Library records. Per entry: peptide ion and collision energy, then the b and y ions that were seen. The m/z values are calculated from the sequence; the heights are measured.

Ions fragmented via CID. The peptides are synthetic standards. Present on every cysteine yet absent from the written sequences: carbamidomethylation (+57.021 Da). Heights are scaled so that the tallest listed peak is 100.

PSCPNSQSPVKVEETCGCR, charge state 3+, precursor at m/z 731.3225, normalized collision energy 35
327.1283 9 y(5) 2+
335.1496 1 y(2)
345.1227 4 b(3)
392.1711 1 y(3)
442.1755 1 b(4)
456.1709 1 y(7) 2+
505.7051 1 y(8) 2+
552.2017 5 y(4)
556.2184 1 b(5)
569.7526 4 y(9) 2+
591.7822 1 b(11) 2+
619.2868 1 y(10) 2+
641.3165 3 b(12) 2+
643.2504 1 b(6)
653.2494 7 y(5)
667.8132 7 y(11) 2+
705.8377 2 b(13) 2+
711.3292 8 y(12) 2+
770.3590 1 b(14) 2+
771.3090 1 b(7)
782.2920 7 y(6)
818.8745 5 y(14) 2+
820.8829 1 b(15) 2+
858.3411 2 b(8)
875.8960 5 y(15) 2+
911.3346 11 y(7)
924.4224 100 y(16) 2+
929.4089 1 b(17) 2+
955.3938 1 b(9)
1004.4377 27 y(17) 2+
1009.4243 1 b(18) 2+
1010.4030 9 y(8)
1047.9537 22 y(18) 2+
1054.4623 4 b(10)
1138.4979 2 y(9)
1182.5571 1 b(11)
1237.5664 1 y(10)
1281.6256 1 b(12)
1334.6191 2 y(11)
1410.6682 1 b(13)
1421.6511 1 y(12)
1549.7097 1 y(13)
1636.7418 1 y(14)
1640.7584 1 b(15)

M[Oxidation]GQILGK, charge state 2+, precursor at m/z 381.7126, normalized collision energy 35
147.1128 7 y(1)
204.1343 100 y(2)
205.0641 17 b(2)
279.6841 2 y(5) 2+
308.1949 1 y(6) 2+
317.2183 61 y(3)
333.1227 23 b(3)
430.3024 40 y(4)
446.2068 24 b(4)
558.3610 17 y(5)
559.2908 46 b(5)
615.3824 28 y(6)
616.3123 16 b(6)

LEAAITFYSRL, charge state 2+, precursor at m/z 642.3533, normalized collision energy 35
243.1339 9 b(2)
288.2030 6 y(2)
314.1711 6 b(3)
343.1870 1 y(5) 2+
375.2350 11 y(3)
385.2082 15 b(4)
450.2529 1 y(7) 2+
498.2922 31 b(5)
521.2900 4 y(9) 2+
538.2984 21 y(4)
576.8060 100 b(10) 2+
585.8113 10 y(10) 2+
599.3399 16 b(6)
685.3668 23 y(5)
746.4083 9 b(7)
786.4145 64 y(6)
899.4985 17 y(7)
909.4716 7 b(8)
970.5356 7 y(8)
996.5037 5 b(9)
1041.5728 21 y(9)
1152.6047 3 b(10)
1170.6154 1 y(10)

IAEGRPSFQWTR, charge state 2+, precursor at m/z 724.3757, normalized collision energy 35
276.1666 1 y(2)
312.6768 1 b(6) 2+
314.1711 1 b(3)
356.1928 1 b(7) 2+
371.1925 1 b(4)
412.7061 1 y(6) 2+
461.2325 4 y(7) 2+
462.2459 4 y(3)
493.7563 1 b(9) 2+
527.2936 19 b(5)
539.2831 1 y(8) 2+
567.7938 100 y(9) 2+
586.7960 1 b(10) 2+
590.3045 3 y(4)
624.3464 1 b(6)
632.3151 4 y(10) 2+
637.3198 3 b(11) 2+
667.8336 3 y(11) 2+
737.3729 3 y(5)
824.4050 3 y(6)
858.4468 3 b(8)
921.4577 78 y(7)
986.5054 12 b(9)
1134.5803 1 y(9)
1172.5847 8 b(10)
1273.6324 8 b(11)
1334.6600 1 y(11)

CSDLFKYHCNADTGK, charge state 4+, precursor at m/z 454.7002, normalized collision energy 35
147.1128 6 y(1)
153.0946 1 y(3) 2+
204.1343 6 y(2)
210.6081 1 y(4) 2+
246.1266 3 y(5) 2+
248.0699 8 b(2)
301.4644 6 y(8) 3+
303.1481 2 y(6) 2+
305.1819 85 y(3)
351.1604 11 b(8) 3+
363.0969 23 b(3)
376.1758 4 b(6) 2+
383.1634 59 y(7) 2+
404.5039 8 b(9) 3+
420.2089 39 y(4)
447.5399 10 y(11) 3+
466.1973 7 b(11) 3+
476.1810 14 b(4)
485.2346 76 y(12) 3+
491.2460 17 y(5)
504.5396 100 b(12) 3+
523.5769 30 y(13) 3+
526.2369 37 b(8) 2+
533.2245 31 y(9) 2+
552.5876 42 y(14) 3+
557.2293 24 b(14) 3+
597.2720 27 y(10) 2+
605.2889 22 y(6)
606.2523 12 b(9) 2+
623.2494 6 b(5)
663.2737 8 b(10) 2+
670.8062 3 y(11) 2+
698.7923 6 b(11) 2+
727.3483 2 y(12) 2+
751.3444 2 b(6)
756.3057 11 b(12) 2+
765.3196 8 y(7)
806.8296 1 b(13) 2+
828.3777 1 y(14) 2+
835.3403 1 b(14) 2+
902.3785 1 y(8)
914.4077 2 b(7)
1051.4666 1 b(8)
1065.4418 1 y(9)

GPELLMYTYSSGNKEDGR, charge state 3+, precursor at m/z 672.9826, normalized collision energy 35
232.1404 4 y(2)
284.1241 7 b(3)
302.6561 1 y(5) 2+
347.1674 1 y(3)
359.6776 1 y(6) 2+
388.1883 1 y(7) 2+
397.2082 7 b(4)
431.7043 3 y(8) 2+
475.2203 3 y(9) 2+
476.2100 2 y(4)
510.2922 15 b(5)
556.7520 8 y(10) 2+
604.3049 1 y(5)
607.2758 15 y(11) 2+
641.3327 11 b(6)
688.8075 43 y(12) 2+
718.3478 1 y(6)
754.3278 100 y(13) 2+
771.3689 1 b(14) 2+
775.3693 1 y(7)
804.3961 4 b(7)
810.8698 82 y(14) 2+
862.4013 1 y(8)
867.4118 36 y(15) 2+
893.4036 5 b(16) 2+
905.4437 2 b(8)
931.9331 20 y(16) 2+
949.4333 1 y(9)
980.4595 1 y(17) 2+
1068.5071 1 b(9)
1112.4967 1 y(10)
1155.5391 1 b(10)
1213.5443 1 y(11)
1242.5710 1 b(11)
1299.5925 1 b(12)
1376.6077 1 y(12)
1413.6355 1 b(13)
1507.6482 1 y(13)

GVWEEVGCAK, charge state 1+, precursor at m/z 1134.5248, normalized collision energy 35
343.1765 4 b(3)
378.1806 21 y(3)
435.2020 100 y(4)
472.2191 10 b(4)
534.2704 87 y(5)
601.2617 30 b(5)
663.3130 68 y(6)
700.3301 35 b(6)
757.3515 20 b(7)
792.3557 39 y(7)
917.3822 36 b(8)
978.4349 95 y(8)
988.4193 39 b(9)
1077.5034 2 y(9)

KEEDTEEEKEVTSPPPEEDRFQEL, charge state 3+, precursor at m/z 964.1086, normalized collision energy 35
387.1874 2 b(3)
389.2031 1 y(3)
404.2034 1 y(6) 2+
431.1772 1 b(7) 2+
495.6985 1 b(8) 2+
502.2144 10 b(4)
533.2460 1 y(8) 2+
536.2715 1 y(4)
559.7460 1 b(9) 2+
581.7724 12 y(9) 2+
603.2620 4 b(5)
624.2673 4 b(10) 2+
630.2988 36 y(10) 2+
673.8015 7 b(11) 2+
678.8251 100 y(11) 2+
692.3726 14 y(5)
722.3412 9 y(12) 2+
724.3254 9 b(12) 2+
732.3046 12 b(6)
767.8414 29 b(13) 2+
772.8650 2 y(13) 2+
807.3995 19 y(6)
816.3678 16 b(14) 2+
822.3992 1 y(14) 2+
861.3472 20 b(7)
864.8942 4 b(15) 2+
886.9205 1 y(15) 2+
913.4205 2 b(16) 2+
936.4421 9 y(7)
950.9680 5 y(16) 2+
977.9418 1 b(17) 2+
990.3898 16 b(8)
1015.4893 9 y(17) 2+
1042.4631 4 b(18) 2+
1065.4847 5 y(8)
1080.0106 4 y(18) 2+
1099.9766 9 b(19) 2+
1118.4847 5 b(9)
1144.5319 5 y(19) 2+
1162.5375 37 y(9)
1178.0271 3 b(20) 2+
1195.0557 26 y(20) 2+
1247.5273 3 b(10)
1251.5614 4 b(21) 2+
1252.5692 8 y(21) 2+
1259.5902 58 y(10)
1315.5907 6 b(22) 2+
1317.0905 10 y(22) 2+
1346.5958 7 b(11)
1356.6431 84 y(11)
1380.1119 1 b(23) 2+
1381.6118 33 y(23) 2+
1443.6750 17 y(12)
1447.6434 7 b(12)
1534.6755 47 b(13)
1544.7228 13 y(13)
1631.7283 1 b(14)
1643.7911 3 y(14)
1728.7810 1 b(15)
1772.8337 1 y(15)
1900.9287 1 y(16)

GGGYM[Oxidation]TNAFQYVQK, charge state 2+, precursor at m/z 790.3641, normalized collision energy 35
275.1714 17 y(2)
335.1350 4 b(4)
374.2398 31 y(3)
442.2372 1 y(7) 2+
482.1704 14 b(5)
499.2587 1 y(8) 2+
537.3031 87 y(4)
583.2181 6 b(6)
623.3002 16 y(10) 2+
665.3617 57 y(5)
697.2610 9 b(7)
704.8319 19 y(11) 2+
733.3427 26 y(12) 2+
761.8534 3 y(13) 2+
768.2981 16 b(8)
812.4301 100 y(6)
883.4672 66 y(7)
915.3665 13 b(9)
997.5101 61 y(8)
1043.4250 31 b(10)
1098.5579 80 y(9)
1206.4884 25 b(11)
1245.5933 28 y(10)
1305.5569 33 b(12)
1408.6566 1 y(11)
1433.6155 23 b(13)
1465.6780 1 y(12)

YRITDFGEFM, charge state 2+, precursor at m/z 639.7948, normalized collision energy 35
297.1267 58 y(2)
320.1717 6 b(2)
325.1689 1 b(5) 2+
398.7030 2 b(6) 2+
426.1693 2 y(3)
427.2138 3 b(7) 2+
433.2558 3 b(3)
483.1908 11 y(4)
491.7351 17 b(8) 2+
534.3035 15 b(4)
558.2631 17 y(9) 2+
565.2693 83 b(9) 2+
630.2592 96 y(5)
649.3304 19 b(5)
745.2861 8 y(6)
796.3988 22 b(6)
846.3339 3 y(7)
853.4203 5 b(7)
959.4179 7 y(8)
982.4629 100 b(8)
1115.5190 1 y(9)
1129.5312 27 b(9)

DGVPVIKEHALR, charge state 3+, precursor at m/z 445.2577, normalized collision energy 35
173.0557 2 b(2)
175.1190 1 y(1)
248.6532 1 y(4) 2+
272.1241 10 b(3)
288.2030 1 y(2)
313.1745 1 y(5) 2+
355.2158 55 b(7) 2+
359.2401 1 y(3)
369.1768 1 b(4)
419.7371 1 b(8) 2+
433.7640 4 y(7) 2+
468.2453 1 b(5)
483.2982 2 y(8) 2+
488.2665 1 b(9) 2+
496.2990 1 y(4)
523.7851 1 b(10) 2+
531.8246 100 y(9) 2+
580.3271 1 b(11) 2+
581.3293 2 b(6)
581.3588 2 y(10) 2+
609.8695 1 y(11) 2+
625.3416 1 y(5)
709.4243 1 b(7)
753.4366 1 y(6)
838.4669 1 b(8)
866.5207 1 y(7)
975.5258 1 b(9)

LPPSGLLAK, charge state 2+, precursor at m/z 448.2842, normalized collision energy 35
147.1128 1 y(1)
211.1441 23 b(2)
218.1499 1 y(2)
251.1734 1 y(5) 2+
308.1969 1 b(3)
331.2340 1 y(3)
343.2158 13 y(7) 2+
391.7422 65 y(8) 2+
395.2289 1 b(4)
444.3181 1 y(4)
501.3395 1 y(5)
565.3344 1 b(6)
588.3715 1 y(6)
678.4185 1 b(7)
685.4243 100 y(7)
749.4556 1 b(8)
782.4771 2 y(8)